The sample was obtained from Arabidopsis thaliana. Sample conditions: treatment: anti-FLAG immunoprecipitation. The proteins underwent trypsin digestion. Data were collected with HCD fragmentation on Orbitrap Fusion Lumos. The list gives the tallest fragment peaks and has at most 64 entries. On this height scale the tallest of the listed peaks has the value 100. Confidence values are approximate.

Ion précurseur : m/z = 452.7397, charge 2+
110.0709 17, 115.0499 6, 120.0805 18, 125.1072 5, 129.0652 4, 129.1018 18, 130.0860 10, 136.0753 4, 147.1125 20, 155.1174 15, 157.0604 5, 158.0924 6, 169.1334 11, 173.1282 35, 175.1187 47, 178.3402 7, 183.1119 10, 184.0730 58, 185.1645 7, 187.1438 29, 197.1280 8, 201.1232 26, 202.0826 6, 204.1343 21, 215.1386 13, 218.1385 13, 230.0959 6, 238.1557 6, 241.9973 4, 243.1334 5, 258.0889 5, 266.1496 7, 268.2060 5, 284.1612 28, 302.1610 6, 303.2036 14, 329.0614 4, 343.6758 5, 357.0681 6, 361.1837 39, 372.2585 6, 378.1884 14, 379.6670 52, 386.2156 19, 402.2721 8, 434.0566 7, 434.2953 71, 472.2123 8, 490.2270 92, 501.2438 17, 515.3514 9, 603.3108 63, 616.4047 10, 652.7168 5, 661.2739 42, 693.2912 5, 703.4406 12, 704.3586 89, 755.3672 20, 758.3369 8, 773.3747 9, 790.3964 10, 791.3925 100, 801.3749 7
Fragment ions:
y1 +R	175.1187
y3 +AD	361.1837
y4 +E	490.2270
y5 +L	603.3108
y5^2	302.1610
y6 +T	704.3586
y7 +S	791.3925
b2 +LS	201.1232
y1-17	158.0924
y4-18	472.2123
y6-18^2	343.6758
y7-18	773.3747
b2-18	183.1119
b3-18	284.1612
a2	173.1282
internal-TL-28	187.1438
internal-TL-18	197.1280
internal-TL	215.1386
internal-LE	243.1334
Peptide candidates:
* LSTLEADR [secure, 99%]
Modifications: none; Formula: C37H65N11O15; Theoretical neutral mass: 903.4662 Da; Mass error: -1.5 ppm; Bonds covered: 6 of 7; Observed mass: 903.465 Da; Stretches of unproven order: A6-D7
Likely also present: GGSSTLVVGK (2+, m/z 452.76): b2 115.0499, y1 147.1125, b3 202.0826, y2 204.1343, y3 303.2036, y4 402.2721, y6 616.4047, y7 703.4406